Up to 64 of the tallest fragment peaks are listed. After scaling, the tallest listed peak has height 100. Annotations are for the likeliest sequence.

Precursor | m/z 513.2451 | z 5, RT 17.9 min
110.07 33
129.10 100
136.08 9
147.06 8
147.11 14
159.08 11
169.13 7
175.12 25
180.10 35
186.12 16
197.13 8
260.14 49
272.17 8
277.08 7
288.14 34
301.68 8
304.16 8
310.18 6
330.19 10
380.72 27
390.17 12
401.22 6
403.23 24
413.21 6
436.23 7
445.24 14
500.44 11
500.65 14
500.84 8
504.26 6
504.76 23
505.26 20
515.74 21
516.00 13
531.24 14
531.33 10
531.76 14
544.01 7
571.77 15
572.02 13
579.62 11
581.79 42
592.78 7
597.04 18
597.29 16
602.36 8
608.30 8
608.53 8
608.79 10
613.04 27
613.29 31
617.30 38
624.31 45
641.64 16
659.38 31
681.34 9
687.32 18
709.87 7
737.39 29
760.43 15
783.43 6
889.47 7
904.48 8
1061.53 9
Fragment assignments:
mz,ion
175.12,y1
304.16,y2
403.23,y3
531.33,y4
602.36,y5
301.68,y5^2
659.38,y6
330.19,y6^2
760.43,y7
380.72,y7^2
889.47,y8
445.24,y8^2
1061.53,y10
581.79,y11^2
617.30,y12^2
681.34,y13^2
709.87,y14^2
579.62,y18^3
641.64,y20^3
687.32,y21^3
390.17,b3
436.23,y8-H2O^2
608.30,y12-H2O^2
608.79,y12-NH3^2
197.13,b2-CH4SO
500.44,parent-CH4SO^5
110.07,H immonium
500.65,parent-CH4SO^5+i
500.84,parent-CH4SO^5+2i
What it could be: {"LM(+15.99)ELHGEGSSSGKATGDETGAKVER": 0.99}
Modifications: oxidation on M2
Calculated mass: 2561.2028 Da
Precursor mass error: -5.3 ppm
Share of listed intensity explained: 41%
Cleavages seen: 17 of 24
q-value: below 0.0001
Protein match: Small ribosomal subunit protein eS1 (RPS3A, P61247)
Neutral mass: 2561.189 Da
Residues whose order the peaks leave open: L1-E3, G6-E7, G8-S11, G16-D17

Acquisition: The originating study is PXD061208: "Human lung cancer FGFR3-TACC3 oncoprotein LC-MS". This sample is of Homo sapiens origin. Recorded for this sample: strain: A549; material: cell lysate immunoprecipitate; genotype: FGFR3 overexpression; extract: anti-FLAG immunoprecipitation. Cleaved with trypsin. Mass spectrometer: Orbitrap Exploris 480. Fragmentation method: HCD.